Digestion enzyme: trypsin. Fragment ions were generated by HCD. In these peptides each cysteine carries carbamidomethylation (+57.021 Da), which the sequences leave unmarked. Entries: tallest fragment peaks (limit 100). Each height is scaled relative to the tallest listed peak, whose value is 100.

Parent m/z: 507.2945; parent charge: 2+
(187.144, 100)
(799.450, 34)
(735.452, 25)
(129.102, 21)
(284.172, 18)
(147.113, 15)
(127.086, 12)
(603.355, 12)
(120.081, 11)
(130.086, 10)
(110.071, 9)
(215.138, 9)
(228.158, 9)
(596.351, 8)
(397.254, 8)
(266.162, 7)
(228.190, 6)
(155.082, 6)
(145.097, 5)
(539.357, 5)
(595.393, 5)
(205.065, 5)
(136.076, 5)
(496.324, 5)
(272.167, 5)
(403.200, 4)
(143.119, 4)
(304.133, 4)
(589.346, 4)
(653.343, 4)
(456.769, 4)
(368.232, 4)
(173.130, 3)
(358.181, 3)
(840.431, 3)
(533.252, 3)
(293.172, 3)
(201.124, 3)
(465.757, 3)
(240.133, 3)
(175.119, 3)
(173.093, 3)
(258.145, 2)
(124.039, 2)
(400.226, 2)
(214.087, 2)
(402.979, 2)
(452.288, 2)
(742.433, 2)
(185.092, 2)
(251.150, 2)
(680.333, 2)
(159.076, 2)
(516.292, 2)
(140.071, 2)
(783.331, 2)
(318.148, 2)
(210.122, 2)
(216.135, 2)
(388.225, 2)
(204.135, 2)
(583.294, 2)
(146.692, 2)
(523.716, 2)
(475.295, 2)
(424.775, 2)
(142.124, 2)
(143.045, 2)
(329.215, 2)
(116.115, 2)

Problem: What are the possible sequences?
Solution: TIGM(ox)VVIHK - 0.99

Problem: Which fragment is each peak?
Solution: 110.071 H immonium, 129.102 y1-H2O, 130.086 y1-NH3, 147.113 y1, 187.144 a2, 205.065 internal GM(ox), 215.138 b2, 251.150 internal IH, 266.162 y2-H2O, 284.172 y2, 304.133 internal GM(ox)V, 318.148 internal IGM(ox), 368.232 y7-CH4SO(2+), 397.254 y3, 400.226 y7(2+), 403.200 internal GM(ox)VV, 456.769 y8(2+), 475.295 precursor-CH4SO(2+), 496.324 y4, 595.393 y5, 735.452 y7-CH4SO, 742.433 y6, 799.450 y7

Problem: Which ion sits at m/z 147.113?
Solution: Peak at m/z 147.113, assigned y1: the last residue (K), charge 1+.

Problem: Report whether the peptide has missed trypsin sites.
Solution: Missed sites: 0.

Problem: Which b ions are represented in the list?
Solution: b2.